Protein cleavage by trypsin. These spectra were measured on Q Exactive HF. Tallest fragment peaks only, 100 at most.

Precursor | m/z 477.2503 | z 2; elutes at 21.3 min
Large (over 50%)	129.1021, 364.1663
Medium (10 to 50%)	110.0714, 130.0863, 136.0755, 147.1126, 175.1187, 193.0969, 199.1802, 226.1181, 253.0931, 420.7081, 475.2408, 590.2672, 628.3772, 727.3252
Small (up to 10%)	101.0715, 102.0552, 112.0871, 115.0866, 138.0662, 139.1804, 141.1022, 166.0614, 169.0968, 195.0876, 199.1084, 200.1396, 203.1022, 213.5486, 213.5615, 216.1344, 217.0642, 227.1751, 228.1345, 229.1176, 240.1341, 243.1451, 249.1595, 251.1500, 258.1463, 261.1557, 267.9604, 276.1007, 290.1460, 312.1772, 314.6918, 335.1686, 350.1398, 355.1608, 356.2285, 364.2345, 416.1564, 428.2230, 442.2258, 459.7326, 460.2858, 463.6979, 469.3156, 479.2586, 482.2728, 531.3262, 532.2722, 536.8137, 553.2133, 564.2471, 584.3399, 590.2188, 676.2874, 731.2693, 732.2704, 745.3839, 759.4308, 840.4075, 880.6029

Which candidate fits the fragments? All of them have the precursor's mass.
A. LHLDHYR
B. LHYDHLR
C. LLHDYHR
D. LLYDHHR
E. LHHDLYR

Which one? C, LLHDYHR. b and y ions matched to peaks: 9 for A, 4 for B, 12 for C, 7 for D and 4 for E.

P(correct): 99%
Ion assignments:
175.1187: y1
312.1772: y2
475.2408: y3
590.2672: y4
727.3252: y5
364.1663: y5²⁺
840.4075: y6
420.7081: y6²⁺
227.1751: b2
364.2345: b3
479.2586: b4
240.1341: b4²⁺
355.1608: y5-H2O²⁺
199.1802: a2
251.1500: int LH
253.0931: int HD
416.1564: int HDY
553.2133: int HDYH
110.0714: imm H
112.0871: imm R-NH3
136.0755: imm Y